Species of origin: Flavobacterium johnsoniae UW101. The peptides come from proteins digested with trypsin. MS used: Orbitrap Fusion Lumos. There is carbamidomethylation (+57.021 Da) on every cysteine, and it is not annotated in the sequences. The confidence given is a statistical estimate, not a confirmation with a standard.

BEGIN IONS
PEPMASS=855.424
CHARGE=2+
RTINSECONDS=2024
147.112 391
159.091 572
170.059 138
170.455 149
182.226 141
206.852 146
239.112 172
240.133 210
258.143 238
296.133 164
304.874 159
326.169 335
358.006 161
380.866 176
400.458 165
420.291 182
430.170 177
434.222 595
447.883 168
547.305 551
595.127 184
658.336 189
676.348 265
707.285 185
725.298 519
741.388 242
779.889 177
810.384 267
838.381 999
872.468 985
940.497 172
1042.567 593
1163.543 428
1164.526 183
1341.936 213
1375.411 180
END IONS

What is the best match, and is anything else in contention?
AGWDTHGLPVELGTEK
Estimated confidence: 0.99
Competing matches: -

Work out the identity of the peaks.
147.112 y(1) | 159.091 W immonium | 239.112 TH internal | 258.143 y(2)-H2O | 296.133 THG internal | 326.169 PVE internal | 430.170 b(4) | 434.222 y(4) | 547.305 y(5) | 658.336 y(6)-H2O | 676.348 y(6) | 707.285 b(7)-H2O | 725.298 b(7) | 810.384 a(8) | 838.381 b(8) | 872.468 y(8) | 1042.567 y(10) | 1163.543 b(11)

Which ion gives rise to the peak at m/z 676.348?
The identity of the m/z 676.348 peak is y(6): the last 6 residues (ELGTEK), charge 1+.

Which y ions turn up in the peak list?
y1, y4, y5, y6, y8 and y10.

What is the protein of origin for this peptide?
Isoleucine--tRNA ligase (ileS, A5FM29), residues 85 to 100.